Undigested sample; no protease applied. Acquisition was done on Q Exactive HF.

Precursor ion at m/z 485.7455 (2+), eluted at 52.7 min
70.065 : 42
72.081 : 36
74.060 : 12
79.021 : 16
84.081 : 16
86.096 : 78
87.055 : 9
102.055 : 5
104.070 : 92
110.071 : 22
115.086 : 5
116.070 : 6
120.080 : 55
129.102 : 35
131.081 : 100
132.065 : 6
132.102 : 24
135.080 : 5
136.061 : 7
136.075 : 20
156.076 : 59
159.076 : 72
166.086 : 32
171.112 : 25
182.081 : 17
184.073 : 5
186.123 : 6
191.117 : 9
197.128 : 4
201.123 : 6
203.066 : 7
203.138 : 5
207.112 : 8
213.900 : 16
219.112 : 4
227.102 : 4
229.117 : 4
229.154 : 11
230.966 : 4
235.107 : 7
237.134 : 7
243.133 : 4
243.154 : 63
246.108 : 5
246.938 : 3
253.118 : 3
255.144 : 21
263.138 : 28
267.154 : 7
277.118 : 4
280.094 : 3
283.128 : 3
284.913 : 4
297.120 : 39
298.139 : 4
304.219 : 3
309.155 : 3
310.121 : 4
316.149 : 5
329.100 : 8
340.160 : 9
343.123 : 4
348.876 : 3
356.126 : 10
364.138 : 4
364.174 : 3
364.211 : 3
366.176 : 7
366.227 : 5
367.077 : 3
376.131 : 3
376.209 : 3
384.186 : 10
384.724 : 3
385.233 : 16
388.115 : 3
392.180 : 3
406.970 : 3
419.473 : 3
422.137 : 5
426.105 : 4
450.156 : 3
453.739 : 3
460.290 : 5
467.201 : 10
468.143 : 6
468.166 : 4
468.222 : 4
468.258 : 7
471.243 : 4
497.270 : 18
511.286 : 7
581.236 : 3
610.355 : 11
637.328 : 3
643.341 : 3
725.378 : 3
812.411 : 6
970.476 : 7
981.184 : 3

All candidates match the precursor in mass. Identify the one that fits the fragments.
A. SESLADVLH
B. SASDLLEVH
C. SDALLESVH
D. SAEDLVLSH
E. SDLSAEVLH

Answer: B
b and y ions matched in the spectrum: 1 for A, 9 for B, 4 for C, 3 for D and 5 for E.

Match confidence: near certain, 99%
Labelled peaks: 72.081 [V immonium], 86.096 [L/I immonium], 102.055 [E immonium], 110.071 [H immonium], 131.081 [a2], 156.076 [y1], 159.076 [b2], 237.134 [y2-H2O], 246.108 [b3], 255.144 [y2], 298.139 [int. SDL-H2O], 316.149 [int. SDL], 343.123 [b4-H2O], 366.176 [y3-H2O], 384.186 [y3], 471.243 [int. DLLE], 497.270 [y4], 610.355 [y5], 725.378 [y6], 812.411 [y7], 970.476 [precursor]